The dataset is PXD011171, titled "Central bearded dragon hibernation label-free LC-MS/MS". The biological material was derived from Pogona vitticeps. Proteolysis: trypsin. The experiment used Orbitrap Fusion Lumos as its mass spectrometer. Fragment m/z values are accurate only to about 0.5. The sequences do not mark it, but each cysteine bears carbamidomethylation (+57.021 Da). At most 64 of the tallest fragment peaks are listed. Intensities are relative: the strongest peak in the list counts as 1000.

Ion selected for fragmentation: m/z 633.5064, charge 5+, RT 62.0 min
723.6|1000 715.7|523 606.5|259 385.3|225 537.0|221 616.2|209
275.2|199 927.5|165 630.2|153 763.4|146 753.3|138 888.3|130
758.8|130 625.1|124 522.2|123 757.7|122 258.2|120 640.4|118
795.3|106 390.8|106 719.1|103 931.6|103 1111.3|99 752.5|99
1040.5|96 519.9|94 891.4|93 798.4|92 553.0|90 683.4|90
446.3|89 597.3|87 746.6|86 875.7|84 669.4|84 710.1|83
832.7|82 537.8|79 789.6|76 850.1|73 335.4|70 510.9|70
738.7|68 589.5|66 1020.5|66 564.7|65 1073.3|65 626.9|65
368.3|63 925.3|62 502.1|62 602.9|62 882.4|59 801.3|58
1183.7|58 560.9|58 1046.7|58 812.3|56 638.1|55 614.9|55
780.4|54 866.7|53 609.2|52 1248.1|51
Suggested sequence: HHPEDFQEPEKRYMAEVLEEFHPIR
Assignment confidence: 0.99
Competing matches: none
Molecular formula: C142H207N39O42S
Monoisotopic mass: 3162.4982 Da
Error: -0.8 ppm
Backbone bonds with an ion: 14 of 24
Protein match: NADH dehydrogenase [ubiquinone] 1 subunit C2 (NDUFC2, A0A6J0V4Y8)
Organism: Pogona vitticeps
Assigned peaks:
mz,ion
275.2,b2
335.4,y5^2+
368.3,y3-NH3
385.3,y3
446.3,b7^2+
522.2,y4
616.2,b5
630.2,p-H2O^5+
640.4,y15^3+
669.4,y5
683.4,y16^3+
715.7,y17^3+
746.6,b18^3+
763.4,b6
780.4,y6-H2O
798.4,y6
832.7,b20^3+
891.4,b7
927.5,y7
931.6,y22^3+
1020.5,b8
1040.5,y8
1183.7,b19^2+
1248.1,b20^2+